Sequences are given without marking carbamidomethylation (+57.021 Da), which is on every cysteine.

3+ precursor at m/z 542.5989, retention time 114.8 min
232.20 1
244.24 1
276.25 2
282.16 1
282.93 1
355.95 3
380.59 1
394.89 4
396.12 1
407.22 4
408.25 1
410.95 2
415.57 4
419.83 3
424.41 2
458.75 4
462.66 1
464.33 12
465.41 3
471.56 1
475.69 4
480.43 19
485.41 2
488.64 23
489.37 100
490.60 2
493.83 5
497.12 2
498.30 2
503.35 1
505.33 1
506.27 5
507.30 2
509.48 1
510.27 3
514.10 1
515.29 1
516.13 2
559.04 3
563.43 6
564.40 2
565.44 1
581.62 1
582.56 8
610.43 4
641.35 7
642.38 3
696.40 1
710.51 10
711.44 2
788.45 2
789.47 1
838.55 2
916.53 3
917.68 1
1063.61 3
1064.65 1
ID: FSFQMFQFVGYPK
Confidence in the match: 99%
Modifications: none
Formula: C81H108N16O18S
Monoisotopic mass: 1624.7748 Da
Mass error: +0.0 ppm
Matched intensity: 30%
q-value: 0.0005
Precursor neutral mass: 1624.775 Da
Order not fixed by the main ion series: F1-Q4, Y11-K13
Annotation: 355.95 y6++; 394.89 b6++; 407.22 y3; 408.25 y3 M+1; 419.83 y7++; 458.75 b7++; 464.33 y4; 465.41 y4 M+1; 510.27 b4; 559.04 y9++; 563.43 y5; 564.40 y5 M+1; 610.43 b10++; 641.35 b5; 642.38 b5 M+1; 710.51 y6; 711.44 y6 M+1; 788.45 b6; 789.47 b6 M+1; 838.55 y7; 916.53 b7; 917.68 b7 M+1; 1063.61 b8; 1064.65 b8 M+1

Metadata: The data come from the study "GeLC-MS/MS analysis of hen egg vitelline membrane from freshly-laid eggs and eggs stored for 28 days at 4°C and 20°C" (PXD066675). Sample: Gallus gallus. Experimental condition: strain: Lohmann Tradition laying hens; material: egg vitelline membrane; time: 28 days storage; treatment: storage at 20 °C. Digestion of the proteins employed trypsin. Run on LTQ Orbitrap Velos. Low-resolution MS/MS; allow 0.5 m/z on fragment masses.